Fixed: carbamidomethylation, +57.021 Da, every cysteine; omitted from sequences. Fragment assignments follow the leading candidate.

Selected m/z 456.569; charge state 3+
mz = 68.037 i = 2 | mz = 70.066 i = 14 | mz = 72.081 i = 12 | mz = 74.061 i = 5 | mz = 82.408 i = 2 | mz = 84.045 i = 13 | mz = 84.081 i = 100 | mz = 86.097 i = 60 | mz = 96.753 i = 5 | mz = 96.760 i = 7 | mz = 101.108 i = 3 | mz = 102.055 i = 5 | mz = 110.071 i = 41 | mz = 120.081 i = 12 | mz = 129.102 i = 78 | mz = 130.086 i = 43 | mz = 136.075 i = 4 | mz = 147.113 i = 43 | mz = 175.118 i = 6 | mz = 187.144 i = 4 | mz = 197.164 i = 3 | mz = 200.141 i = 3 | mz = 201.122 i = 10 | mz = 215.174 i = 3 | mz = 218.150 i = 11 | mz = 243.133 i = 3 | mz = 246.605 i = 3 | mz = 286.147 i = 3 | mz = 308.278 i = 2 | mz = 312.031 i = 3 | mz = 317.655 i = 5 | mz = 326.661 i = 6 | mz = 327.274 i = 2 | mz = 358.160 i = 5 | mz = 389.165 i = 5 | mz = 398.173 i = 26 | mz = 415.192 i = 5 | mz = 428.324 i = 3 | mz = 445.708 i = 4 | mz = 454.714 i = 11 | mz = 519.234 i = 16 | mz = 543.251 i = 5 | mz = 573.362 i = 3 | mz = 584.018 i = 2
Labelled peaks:
m/z 147.113: y1 +K
m/z 74.061: y1++
m/z 218.150: y2 +A
m/z 573.362: y5 +LEL
m/z 286.147: b2 +ER
m/z 415.192: b3 +E
m/z 543.251: b4 +Q
m/z 398.173: b6++ +HD
m/z 454.714: b7++ +L
m/z 519.234: b8++ +E
m/z 129.102: y1-H2O
m/z 130.086: y1-NH3
m/z 200.141: y2-H2O
m/z 201.122: y2-NH3
m/z 389.165: b6-H2O++
m/z 445.708: b7-H2O++
m/z 102.055: a1
m/z 243.133: internal LE
m/z 358.160: internal DLE
m/z 84.045: immonium E-H2O
m/z 84.081: immonium K-NH3
m/z 86.097: immonium L/I
m/z 101.108: immonium K
m/z 110.071: immonium H
Suggested sequence: EREQHDLELAK, very high, 99%
Modified residues: none | Chemical formula: C57H94N18O21 | Calculated mass: 1366.6841 Da | Intensity explained: 83% | From protein: 26S proteasome regulatory subunit RPN3 (TRIADDRAFT_53909, B3RMD4) | Position in protein: 462-472 | Residues the ladder does not order: E1-R2, H5-D6

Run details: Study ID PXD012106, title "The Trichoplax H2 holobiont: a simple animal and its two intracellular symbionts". Sample species: Trichoplax sp. H2. Sample conditions: material: whole animals. Digestion was done with trypsin. The fragmentation method was HCD, and the measurements were made on Q Exactive.